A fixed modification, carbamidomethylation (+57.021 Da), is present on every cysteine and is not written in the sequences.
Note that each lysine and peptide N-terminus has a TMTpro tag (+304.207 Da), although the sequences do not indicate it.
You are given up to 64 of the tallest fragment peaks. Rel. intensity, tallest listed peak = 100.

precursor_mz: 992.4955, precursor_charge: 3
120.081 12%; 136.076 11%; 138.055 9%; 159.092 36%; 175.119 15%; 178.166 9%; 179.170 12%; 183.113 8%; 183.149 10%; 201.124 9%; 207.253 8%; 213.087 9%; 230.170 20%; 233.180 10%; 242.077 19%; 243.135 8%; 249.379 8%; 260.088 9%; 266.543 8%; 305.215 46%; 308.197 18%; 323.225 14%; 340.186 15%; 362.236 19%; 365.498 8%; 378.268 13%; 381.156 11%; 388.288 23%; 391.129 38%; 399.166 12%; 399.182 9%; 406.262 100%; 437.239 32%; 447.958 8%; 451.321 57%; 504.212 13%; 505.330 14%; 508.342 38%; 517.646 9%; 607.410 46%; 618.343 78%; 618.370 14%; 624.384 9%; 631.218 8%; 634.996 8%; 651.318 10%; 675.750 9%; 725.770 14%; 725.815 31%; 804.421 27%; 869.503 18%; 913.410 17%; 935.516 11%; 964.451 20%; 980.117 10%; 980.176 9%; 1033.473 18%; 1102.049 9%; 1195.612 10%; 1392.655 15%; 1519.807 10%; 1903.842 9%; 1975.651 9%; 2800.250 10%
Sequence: TPDWCSLNNPPLEM[Oxidation]MFDVGK
Reliability: tentative
Next best: TPDWCSLNNPPLEMM[Oxidation]FDVGK (tentative)
Protein's organism: Rattus norvegicus; Precursor neutral mass: 2974.465 Da
Interpreted peaks (first sequence): 451.321 = y1; 508.342 = y2; 607.410 = y3; 869.503 = y5; 406.262 = b1; 618.343 = b3; 804.421 = b4; 964.451 = b5; 1392.655 = b9; 1519.807 = y11-CH4SO; 1033.473 = b6-H2O; 378.268 = a1; 183.113 = int SL-H2O; 201.124 = int SL; 213.087 = int PD; 243.135 = int LE; 308.197 = int PPL; 340.186 = int PLE; 399.166 = int PDW; 437.239 = int PPLE; 120.081 = imm F; 159.092 = imm W; 305.215 = cleaved tag

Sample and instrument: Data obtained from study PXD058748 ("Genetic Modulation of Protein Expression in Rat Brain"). Sample organism: Rattus norvegicus. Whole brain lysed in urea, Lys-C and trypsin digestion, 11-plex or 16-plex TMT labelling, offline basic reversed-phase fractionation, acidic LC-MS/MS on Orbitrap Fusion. Recorded for this sample: material: whole brain. The digestion used trypsin. The instrument was Orbitrap Fusion, and the fragmentation method was HCD.